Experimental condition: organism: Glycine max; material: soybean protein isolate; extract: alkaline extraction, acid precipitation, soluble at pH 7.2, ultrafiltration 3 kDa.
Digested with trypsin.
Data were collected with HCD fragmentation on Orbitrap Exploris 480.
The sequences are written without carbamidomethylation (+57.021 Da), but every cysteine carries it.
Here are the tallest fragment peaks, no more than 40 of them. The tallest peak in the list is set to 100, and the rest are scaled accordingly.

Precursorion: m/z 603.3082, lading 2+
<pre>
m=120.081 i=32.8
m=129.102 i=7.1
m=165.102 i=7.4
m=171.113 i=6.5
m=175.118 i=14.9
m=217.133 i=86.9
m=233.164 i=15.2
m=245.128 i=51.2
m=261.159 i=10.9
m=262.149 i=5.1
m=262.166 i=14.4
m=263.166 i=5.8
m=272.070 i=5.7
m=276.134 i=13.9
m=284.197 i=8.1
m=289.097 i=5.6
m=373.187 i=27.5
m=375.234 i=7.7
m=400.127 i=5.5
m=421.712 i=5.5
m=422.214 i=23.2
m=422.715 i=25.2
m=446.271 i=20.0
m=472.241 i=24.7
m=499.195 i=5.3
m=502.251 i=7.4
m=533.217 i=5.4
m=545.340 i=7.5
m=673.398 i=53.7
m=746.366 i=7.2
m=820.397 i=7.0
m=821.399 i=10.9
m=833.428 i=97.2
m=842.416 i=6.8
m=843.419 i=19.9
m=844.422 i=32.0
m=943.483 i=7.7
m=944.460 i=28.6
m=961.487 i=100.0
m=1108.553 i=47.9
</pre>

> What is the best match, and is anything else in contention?
PFQCAGVALSR [very high, 99%]

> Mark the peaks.
imm F = 120.081, int. VA = 171.113, y1 = 175.118, a2 = 217.133, b2 = 245.128, y2 = 262.149, int. FQ = 276.134, int. VAL = 284.197, int. QC = 289.097, b3 = 373.187, y3 = 375.234, y4 = 446.271, y9-H2O++ = 472.241, b4 = 533.217, y5 = 545.340, y7 = 673.398, y8 = 833.428, y9-H2O = 943.483, b9 = 944.460, y9 = 961.487, y10 = 1108.553

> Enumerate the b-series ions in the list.
b2, b3, b4 and b9.